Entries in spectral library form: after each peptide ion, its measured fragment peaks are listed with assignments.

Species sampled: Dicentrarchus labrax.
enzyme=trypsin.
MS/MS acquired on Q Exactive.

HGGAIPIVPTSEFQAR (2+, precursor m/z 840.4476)
1244.66,100% y(11)
323.15,57% b(4)
436.23,50% b(5)
408.24,28% a(5)
935.46,27% y(8)
195.09,18% b(2)
1025.55,15%
252.11,11% b(3)
1034.53,8% y(9)
295.15,8% a(4)
1357.75,7% y(12)
175.12,6% y(1)
745.43,6% b(8)
1245.53,6%
1486.81,5% y(14) isotope
1485.81,5% y(14)
457.62,5%
787.08,5%
442.73,4%
1542.84,4% y(15)
196.76,4%
1029.27,4%
391.21,4%
521.28,4% y(4)
367.68,4%
376.95,4%
709.11,4%
143.12,4%
183.15,4%
329.57,3%
325.80,3%
296.49,3%
154.01,3%
ID confidence: very high